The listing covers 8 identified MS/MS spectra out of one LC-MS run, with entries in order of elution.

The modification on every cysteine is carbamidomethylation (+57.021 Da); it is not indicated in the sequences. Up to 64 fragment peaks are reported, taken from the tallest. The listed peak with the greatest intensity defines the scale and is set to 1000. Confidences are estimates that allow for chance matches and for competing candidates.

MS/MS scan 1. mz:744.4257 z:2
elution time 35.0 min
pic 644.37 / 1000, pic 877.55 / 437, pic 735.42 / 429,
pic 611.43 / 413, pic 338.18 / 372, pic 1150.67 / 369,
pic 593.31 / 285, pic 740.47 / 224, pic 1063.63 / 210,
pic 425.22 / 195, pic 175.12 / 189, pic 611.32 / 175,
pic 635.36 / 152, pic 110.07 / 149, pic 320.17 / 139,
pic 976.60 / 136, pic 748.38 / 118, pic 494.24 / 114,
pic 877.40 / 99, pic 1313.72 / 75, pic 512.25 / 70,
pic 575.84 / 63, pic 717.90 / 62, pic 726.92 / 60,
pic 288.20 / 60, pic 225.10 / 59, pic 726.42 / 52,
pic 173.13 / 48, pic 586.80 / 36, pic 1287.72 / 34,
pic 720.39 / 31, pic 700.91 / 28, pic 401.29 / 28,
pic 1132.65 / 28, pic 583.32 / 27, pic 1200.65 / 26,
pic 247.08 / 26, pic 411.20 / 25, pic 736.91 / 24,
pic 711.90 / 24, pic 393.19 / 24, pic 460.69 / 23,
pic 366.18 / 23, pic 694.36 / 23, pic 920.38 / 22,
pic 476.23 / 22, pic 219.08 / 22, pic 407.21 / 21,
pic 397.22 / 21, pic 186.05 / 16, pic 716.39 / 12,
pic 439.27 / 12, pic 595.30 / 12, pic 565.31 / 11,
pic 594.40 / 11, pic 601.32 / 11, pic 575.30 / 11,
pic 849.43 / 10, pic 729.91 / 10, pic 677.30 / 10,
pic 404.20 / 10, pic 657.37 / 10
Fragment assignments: 175.12 [y1], 288.20 [y2], 401.29 [y3], 611.43 [y5], 740.47 [y6], 439.27 [y7++], 976.60 [y8], 1063.63 [y9], 1150.67 [y10], 575.84 [y10++], 1287.72 [y11], 644.37 [y11++], 700.91 [y12++], 338.18 [b3], 425.22 [b4], 512.25 [b5], 611.32 [b6], 748.38 [b7], 1200.65 [b11], 1313.72 [b12], 657.37 [b12++], 594.40 [y5-NH3], 1132.65 [y10-H2O], 635.36 [y11-H2O++], 320.17 [b3-H2O], 407.21 [b4-H2O], 494.24 [b5-H2O], 593.31 [b6-H2O], 173.13 [a2], 397.22 [a4], 583.32 [a6], 735.42 [precursor-H2O++], 225.10 [int. HS], 366.18 [int. VHE], 411.20 [int. HSSV], 110.07 [H immonium]
Peptide: SIHSSVHEPLLIR (0.99)
Share of listed intensity explained: 83%
Protein: Leucine-rich repeat-containing protein 4C (LRRC4C, Q9HCJ2)
Residues: 616-628
Organism: Homo sapiens
Residues whose order the peaks leave open: P9-L10

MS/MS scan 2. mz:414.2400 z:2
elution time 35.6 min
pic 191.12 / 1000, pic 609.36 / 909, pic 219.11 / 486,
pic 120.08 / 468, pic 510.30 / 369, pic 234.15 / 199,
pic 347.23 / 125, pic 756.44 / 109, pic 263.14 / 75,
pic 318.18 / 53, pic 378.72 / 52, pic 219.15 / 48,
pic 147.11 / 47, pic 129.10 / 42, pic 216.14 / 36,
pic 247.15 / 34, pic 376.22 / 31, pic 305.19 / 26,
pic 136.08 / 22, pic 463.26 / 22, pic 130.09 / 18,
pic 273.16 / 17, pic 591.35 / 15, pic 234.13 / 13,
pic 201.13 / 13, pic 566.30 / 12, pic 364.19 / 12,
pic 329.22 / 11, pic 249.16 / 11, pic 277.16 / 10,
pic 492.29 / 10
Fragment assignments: 147.11 [y1], 234.15 [y2], 347.23 [y3], 510.30 [y4], 609.36 [y5], 305.19 [y5++], 756.44 [y6], 378.72 [y6++], 219.11 [b2], 318.18 [b3], 129.10 [y1-H2O], 130.09 [y1-NH3], 216.14 [y2-H2O], 329.22 [y3-H2O], 492.29 [y4-H2O], 591.35 [y5-H2O], 191.12 [a2], 201.13 [int. LS], 247.15 [int. FV], 249.16 [int. YL-CO], 263.14 [int. VY], 277.16 [int. YL], 364.19 [int. YLS], 376.22 [int. VYL], 463.26 [int. VYLS], 120.08 [F immonium], 136.08 [Y immonium]
Peptide: AFVYLSK (0.99)
Share of listed intensity explained: 98%
Protein: Leucine-rich repeat-containing protein 4C (LRRC4C, Q9HCJ2)
Residues: 143-149
Organism: Homo sapiens
Residues whose order the peaks leave open: none

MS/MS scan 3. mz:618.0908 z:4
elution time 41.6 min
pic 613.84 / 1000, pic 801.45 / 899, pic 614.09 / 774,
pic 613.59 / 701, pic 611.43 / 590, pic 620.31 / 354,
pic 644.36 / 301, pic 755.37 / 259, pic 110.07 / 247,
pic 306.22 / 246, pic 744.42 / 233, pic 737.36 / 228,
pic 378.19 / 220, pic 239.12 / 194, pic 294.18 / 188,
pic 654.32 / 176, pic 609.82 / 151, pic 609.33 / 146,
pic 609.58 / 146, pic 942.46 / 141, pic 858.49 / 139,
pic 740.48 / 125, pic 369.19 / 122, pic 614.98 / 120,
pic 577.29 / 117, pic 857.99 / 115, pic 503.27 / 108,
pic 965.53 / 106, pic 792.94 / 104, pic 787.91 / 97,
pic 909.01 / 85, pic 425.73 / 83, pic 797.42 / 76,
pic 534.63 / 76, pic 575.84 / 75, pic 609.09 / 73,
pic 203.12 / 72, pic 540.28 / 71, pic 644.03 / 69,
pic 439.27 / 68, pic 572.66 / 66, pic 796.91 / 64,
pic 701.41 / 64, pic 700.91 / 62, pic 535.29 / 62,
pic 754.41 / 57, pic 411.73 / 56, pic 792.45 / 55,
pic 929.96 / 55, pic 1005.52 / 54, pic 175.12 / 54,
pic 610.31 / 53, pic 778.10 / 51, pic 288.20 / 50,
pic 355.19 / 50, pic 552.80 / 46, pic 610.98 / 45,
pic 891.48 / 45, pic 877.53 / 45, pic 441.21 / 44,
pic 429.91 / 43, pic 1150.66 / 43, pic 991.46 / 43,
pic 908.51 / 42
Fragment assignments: 175.12 [y1], 288.20 [y2], 611.43 [y5], 306.22 [y5++], 740.48 [y6], 877.53 [y7], 439.27 [y7++], 1150.66 [y10], 575.84 [y10++], 644.36 [y11++], 429.91 [y11+++], 700.91 [y12++], 744.42 [y13++], 801.45 [y14++], 534.63 [y14+++], 857.99 [y15++], 908.51 [y16++], 965.53 [y17++], 644.03 [y17+++], 778.10 [y21+++], 239.12 [b2], 441.21 [b4], 540.28 [b5], 654.32 [b6], 755.37 [b7], 378.19 [b7++], 796.91 [b15++], 577.29 [b16+++], 929.96 [b17++], 620.31 [b17+++], 792.45 [y14-H2O++], 792.94 [y14-NH3++], 737.36 [b7-H2O], 369.19 [b7-H2O++], 425.73 [b8-H2O++], 787.91 [b15-H2O++], 613.59 [precursor-H2O++++], 613.84 [precursor-NH3++++], 110.07 [H immonium], 614.09 [precursor-NH3++++ M+1], 701.41 [y12++ M+1], 797.42 [b15++ M+1], 858.49 [y15++ M+1], 909.01 [y16++ M+1]
Peptide: HTTTVNTINSIHSSVHEPLLIR (0.99)
Share of listed intensity explained: 83%
Protein: Leucine-rich repeat-containing protein 4C (LRRC4C, Q9HCJ2)
Residues: 607-628
Organism: Homo sapiens
Residues whose order the peaks leave open: S13-V15, P18-L20

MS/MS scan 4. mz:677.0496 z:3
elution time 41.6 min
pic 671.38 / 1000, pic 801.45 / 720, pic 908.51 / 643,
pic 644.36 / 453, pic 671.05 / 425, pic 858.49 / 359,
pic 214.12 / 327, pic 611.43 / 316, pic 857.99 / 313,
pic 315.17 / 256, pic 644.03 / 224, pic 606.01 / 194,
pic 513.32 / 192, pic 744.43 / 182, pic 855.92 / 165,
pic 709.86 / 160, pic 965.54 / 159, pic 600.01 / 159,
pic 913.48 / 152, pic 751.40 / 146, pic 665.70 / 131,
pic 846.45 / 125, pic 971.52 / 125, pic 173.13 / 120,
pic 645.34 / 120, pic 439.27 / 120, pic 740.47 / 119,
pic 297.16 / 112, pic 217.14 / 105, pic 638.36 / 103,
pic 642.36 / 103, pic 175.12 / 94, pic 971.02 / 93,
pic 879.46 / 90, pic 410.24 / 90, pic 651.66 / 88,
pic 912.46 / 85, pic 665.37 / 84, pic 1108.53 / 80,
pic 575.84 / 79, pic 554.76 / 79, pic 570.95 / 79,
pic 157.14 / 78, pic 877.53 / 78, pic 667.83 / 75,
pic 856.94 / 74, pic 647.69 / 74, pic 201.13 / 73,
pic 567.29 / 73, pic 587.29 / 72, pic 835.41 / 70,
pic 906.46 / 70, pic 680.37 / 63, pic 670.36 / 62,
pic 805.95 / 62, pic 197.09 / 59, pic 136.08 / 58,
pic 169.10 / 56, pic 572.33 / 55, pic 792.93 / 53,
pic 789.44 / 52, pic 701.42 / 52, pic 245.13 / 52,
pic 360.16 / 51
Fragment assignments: 175.12 [y1], 611.43 [y5], 740.47 [y6], 877.53 [y7], 439.27 [y7++], 575.84 [y10++], 644.36 [y11++], 744.43 [y13++], 801.45 [y14++], 857.99 [y15++], 572.33 [y15+++], 908.51 [y16++], 606.01 [y16+++], 965.54 [y17++], 644.03 [y17+++], 214.12 [b2], 315.17 [b3], 645.34 [b12++], 709.86 [b13++], 792.93 [y14-NH3++], 197.09 [b2-NH3], 297.16 [b3-H2O], 410.24 [b4-H2O], 671.05 [precursor-H2O+++], 671.38 [precursor-NH3+++], 173.13 [int. SI-CO], 201.13 [int. SI], 858.49 [y15++ M+1]
Peptide: VNTINSIHSSVHEPLLIR (0.99)
Share of listed intensity explained: 68%
Protein: Leucine-rich repeat-containing protein 4C (LRRC4C, Q9HCJ2)
Residues: 611-628
Organism: Homo sapiens
Residues whose order the peaks leave open: S6-I7, S9-V11, P14-I17

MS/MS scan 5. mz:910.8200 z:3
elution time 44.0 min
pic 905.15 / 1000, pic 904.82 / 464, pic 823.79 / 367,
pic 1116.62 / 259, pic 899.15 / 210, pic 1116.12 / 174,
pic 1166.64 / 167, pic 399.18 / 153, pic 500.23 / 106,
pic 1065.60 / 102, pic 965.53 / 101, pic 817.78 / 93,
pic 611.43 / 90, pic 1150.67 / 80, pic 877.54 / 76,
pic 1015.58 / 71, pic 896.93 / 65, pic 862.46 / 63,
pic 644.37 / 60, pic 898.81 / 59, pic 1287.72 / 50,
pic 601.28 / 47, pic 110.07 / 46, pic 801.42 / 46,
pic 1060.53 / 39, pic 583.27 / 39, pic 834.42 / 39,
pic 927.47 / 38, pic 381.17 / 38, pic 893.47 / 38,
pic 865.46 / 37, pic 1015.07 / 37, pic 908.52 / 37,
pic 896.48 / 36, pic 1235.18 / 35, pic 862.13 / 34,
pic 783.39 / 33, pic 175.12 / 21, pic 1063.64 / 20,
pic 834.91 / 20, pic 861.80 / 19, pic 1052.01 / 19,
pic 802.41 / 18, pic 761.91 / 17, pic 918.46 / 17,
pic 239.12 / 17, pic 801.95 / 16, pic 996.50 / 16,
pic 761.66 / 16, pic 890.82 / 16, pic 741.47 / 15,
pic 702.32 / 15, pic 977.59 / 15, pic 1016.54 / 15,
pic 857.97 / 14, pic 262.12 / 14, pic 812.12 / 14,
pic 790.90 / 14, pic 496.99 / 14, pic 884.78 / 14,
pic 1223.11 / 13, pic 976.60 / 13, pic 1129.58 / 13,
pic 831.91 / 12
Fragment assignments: 175.12 [y1], 611.43 [y5], 877.54 [y7], 976.60 [y8], 1063.64 [y9], 1150.67 [y10], 1287.72 [y11], 644.37 [y11++], 908.52 [y16++], 965.53 [y17++], 1015.07 [y18++], 1065.60 [y19++], 1116.12 [y20++], 1166.64 [y21++], 1235.18 [y22++], 823.79 [y22+++], 861.80 [y23+++], 262.12 [b2], 399.18 [b3], 500.23 [b4], 601.28 [b5], 702.32 [b6], 1129.58 [b10], 790.90 [b14++], 834.42 [b15++], 927.47 [b17++], 1060.53 [b19++], 381.17 [b3-H2O], 583.27 [b5-H2O], 783.39 [b7-H2O], 918.46 [b17-H2O++], 1052.01 [b19-NH3++], 904.82 [precursor-H2O+++], 905.15 [precursor-NH3+++], 239.12 [int. HT], 110.07 [H immonium], 862.13 [y23+++ M+1], 862.46 [y23+++ M+2], 1015.58 [y18++ M+1], 1116.62 [y20++ M+1]
Peptide: FNHTTTVNTINSIHSSVHEPLLIR (0.99)
Share of listed intensity explained: 83%
Protein: Leucine-rich repeat-containing protein 4C (LRRC4C, Q9HCJ2)
Residues: 605-628
Organism: Homo sapiens
Residues whose order the peaks leave open: T9-I10, N11-I13, H18-E19, P20-I23

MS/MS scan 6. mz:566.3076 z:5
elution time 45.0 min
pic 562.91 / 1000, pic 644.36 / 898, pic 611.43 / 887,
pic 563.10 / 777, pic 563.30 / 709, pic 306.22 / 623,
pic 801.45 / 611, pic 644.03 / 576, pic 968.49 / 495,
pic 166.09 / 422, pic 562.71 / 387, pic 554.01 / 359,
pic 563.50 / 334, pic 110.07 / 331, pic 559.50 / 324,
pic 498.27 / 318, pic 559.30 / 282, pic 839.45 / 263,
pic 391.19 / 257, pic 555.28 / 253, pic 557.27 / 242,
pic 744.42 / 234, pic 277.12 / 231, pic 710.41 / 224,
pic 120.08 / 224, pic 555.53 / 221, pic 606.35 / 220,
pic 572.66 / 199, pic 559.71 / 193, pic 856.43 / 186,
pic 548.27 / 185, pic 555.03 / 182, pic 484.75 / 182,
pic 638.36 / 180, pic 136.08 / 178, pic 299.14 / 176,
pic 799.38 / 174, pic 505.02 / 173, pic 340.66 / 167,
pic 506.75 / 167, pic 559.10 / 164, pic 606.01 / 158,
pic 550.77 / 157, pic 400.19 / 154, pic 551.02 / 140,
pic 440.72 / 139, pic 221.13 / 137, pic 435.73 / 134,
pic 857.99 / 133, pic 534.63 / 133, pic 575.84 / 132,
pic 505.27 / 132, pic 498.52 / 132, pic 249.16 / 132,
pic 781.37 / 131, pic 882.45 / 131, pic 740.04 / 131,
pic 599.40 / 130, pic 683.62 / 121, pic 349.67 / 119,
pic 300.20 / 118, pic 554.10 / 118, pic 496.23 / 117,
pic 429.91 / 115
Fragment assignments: 611.43 [y5], 306.22 [y5++], 575.84 [y10++], 644.36 [y11++], 429.91 [y11+++], 744.42 [y13++], 801.45 [y14++], 534.63 [y14+++], 857.99 [y15++], 606.01 [y16+++], 644.03 [y17+++], 496.23 [b4], 299.14 [b5++], 349.67 [b6++], 799.38 [b7], 400.19 [b7++], 506.75 [b9++], 557.27 [b10++], 340.66 [b6-H2O++], 781.37 [b7-H2O], 391.19 [b7-H2O++], 440.72 [b8-H2O++], 548.27 [b10-H2O++], 562.71 [precursor-H2O^5], 562.91 [precursor-NH3^5], 110.07 [H immonium], 120.08 [F immonium], 563.10 [precursor-NH3^5 M+1], 563.30 [precursor-NH3^5 M+2], 563.50 [precursor-NH3^5 M+3], 606.35 [y16+++ M+1]
Peptide: PFNHTTTVNTINSIHSSVHEPLLIR (0.99)
Share of listed intensity explained: 61%
Protein: Leucine-rich repeat-containing protein 4C (LRRC4C, Q9HCJ2)
Residues: 604-628
Organism: Homo sapiens
Residues whose order the peaks leave open: P1-H4, S13-I14, S16-E20, P21-R25

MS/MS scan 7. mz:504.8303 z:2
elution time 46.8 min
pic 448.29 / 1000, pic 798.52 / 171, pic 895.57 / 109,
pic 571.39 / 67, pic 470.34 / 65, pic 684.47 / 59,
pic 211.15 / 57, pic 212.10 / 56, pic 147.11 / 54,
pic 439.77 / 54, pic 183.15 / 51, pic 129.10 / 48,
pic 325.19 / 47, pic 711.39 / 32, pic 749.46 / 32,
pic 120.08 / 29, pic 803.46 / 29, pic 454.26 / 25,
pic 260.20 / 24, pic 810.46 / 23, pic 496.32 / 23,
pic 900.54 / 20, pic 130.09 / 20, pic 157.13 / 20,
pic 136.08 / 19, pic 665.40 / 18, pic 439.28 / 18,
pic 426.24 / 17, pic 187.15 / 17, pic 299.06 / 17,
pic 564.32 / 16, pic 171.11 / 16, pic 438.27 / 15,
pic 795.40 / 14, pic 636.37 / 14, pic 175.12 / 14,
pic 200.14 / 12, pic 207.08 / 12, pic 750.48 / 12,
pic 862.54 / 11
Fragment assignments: 147.11 [y1], 260.20 [y2], 470.34 [y4], 571.39 [y5], 684.47 [y6], 798.52 [y7], 895.57 [y8], 448.29 [y8++], 211.15 [b2], 325.19 [b3], 438.27 [b4], 636.37 [b6], 749.46 [b7], 862.54 [b8], 129.10 [y1-H2O], 130.09 [y1-NH3], 439.28 [y8-H2O++], 439.77 [y8-NH3++], 183.15 [a2], 496.32 [precursor-NH3++], 212.10 [int. PN], 426.24 [int. PNLT]
Peptide: IPNLTPLIK (0.99)
Share of listed intensity explained: 85%
Protein: Leucine-rich repeat-containing protein 4C (LRRC4C, Q9HCJ2)
Residues: 212-220
Organism: Homo sapiens
Residues whose order the peaks leave open: none

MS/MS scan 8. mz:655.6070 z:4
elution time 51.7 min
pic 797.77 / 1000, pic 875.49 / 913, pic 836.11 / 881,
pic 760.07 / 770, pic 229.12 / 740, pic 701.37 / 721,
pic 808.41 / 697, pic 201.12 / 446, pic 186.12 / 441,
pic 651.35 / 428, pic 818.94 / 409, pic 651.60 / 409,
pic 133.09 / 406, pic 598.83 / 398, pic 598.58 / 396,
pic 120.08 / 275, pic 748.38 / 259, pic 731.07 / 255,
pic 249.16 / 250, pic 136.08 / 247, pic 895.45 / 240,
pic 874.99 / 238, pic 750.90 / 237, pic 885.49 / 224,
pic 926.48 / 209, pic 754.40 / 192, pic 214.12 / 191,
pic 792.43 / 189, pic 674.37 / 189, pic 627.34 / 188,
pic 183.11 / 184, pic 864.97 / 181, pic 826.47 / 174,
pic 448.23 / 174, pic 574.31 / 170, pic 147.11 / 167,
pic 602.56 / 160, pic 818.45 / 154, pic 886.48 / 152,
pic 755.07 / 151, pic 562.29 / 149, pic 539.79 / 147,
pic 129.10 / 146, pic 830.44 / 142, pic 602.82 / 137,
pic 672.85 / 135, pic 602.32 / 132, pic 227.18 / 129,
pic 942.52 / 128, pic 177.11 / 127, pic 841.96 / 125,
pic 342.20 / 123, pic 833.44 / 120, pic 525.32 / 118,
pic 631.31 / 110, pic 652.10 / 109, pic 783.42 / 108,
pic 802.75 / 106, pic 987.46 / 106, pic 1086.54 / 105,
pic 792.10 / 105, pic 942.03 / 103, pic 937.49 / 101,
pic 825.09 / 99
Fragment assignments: 147.11 [y1], 525.32 [y4], 826.47 [y7], 841.96 [y15++], 885.49 [y16++], 942.03 [y17++], 731.07 [y20+++], 760.07 [y21+++], 797.77 [y22+++], 598.58 [y22++++], 836.11 [y23+++], 627.34 [y23++++], 229.12 [b2], 342.20 [b3], 937.49 [b9], 833.44 [b16++], 825.09 [b23+++], 129.10 [y1-H2O], 750.90 [b15-H2O++], 201.12 [a2], 651.35 [precursor-NH3++++], 120.08 [F immonium], 598.83 [y22++++ M+1], 651.60 [precursor-NH3++++ M+1]
Peptide: LDLSGNHLSAIRPGSFQGLMHLQK (0.99)
Share of listed intensity explained: 47%
Protein: Leucine-rich repeat-containing protein 4C (LRRC4C, Q9HCJ2)
Residues: 224-247
Organism: Homo sapiens
Residues whose order the peaks leave open: G5-H7, A10-F16, G18-M20, H21-Q23

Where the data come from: Taxon: Homo sapiens. Dissociation method: HCD.